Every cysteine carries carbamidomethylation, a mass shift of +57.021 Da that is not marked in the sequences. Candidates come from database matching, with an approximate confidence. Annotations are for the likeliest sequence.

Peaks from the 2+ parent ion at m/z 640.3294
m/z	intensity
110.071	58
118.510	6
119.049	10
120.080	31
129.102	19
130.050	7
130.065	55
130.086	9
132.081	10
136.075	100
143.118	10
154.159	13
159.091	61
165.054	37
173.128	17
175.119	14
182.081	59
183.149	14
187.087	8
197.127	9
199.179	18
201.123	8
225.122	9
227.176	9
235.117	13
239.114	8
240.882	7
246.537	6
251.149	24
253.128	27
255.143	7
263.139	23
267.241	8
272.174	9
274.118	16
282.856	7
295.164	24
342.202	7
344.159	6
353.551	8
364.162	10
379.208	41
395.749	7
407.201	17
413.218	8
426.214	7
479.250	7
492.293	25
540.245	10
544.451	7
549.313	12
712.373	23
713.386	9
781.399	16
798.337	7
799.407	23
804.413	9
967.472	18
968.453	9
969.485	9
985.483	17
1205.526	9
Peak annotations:
y1+ +Y 182.081
y2+ +L 295.164
b3+ +IQH 379.208
b4+ +L 492.293
b5+ +G 549.313
b6+ +Y 712.373
b7+ +S 799.407
b8+ +W 985.483
b2-NH3+ 225.122
b7-H2O+ 781.399
b8-H2O+ 967.472
b8-NH3+ 968.453
HL internal 251.149
SW internal 274.118
imm H 110.071
imm Y 136.075
imm W 159.091
Call: IQHLGYSWLY, probability 99%
Modified residues: none
Chemical formula: C63H86N14O15
Precursor mass error: +3.5 ppm
Bond coverage: 7 of 9
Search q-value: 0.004
Measured neutral mass: 1278.644 Da

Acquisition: Digestion of the proteins employed trypsin. Instrument and fragmentation method: Q Exactive, HCD.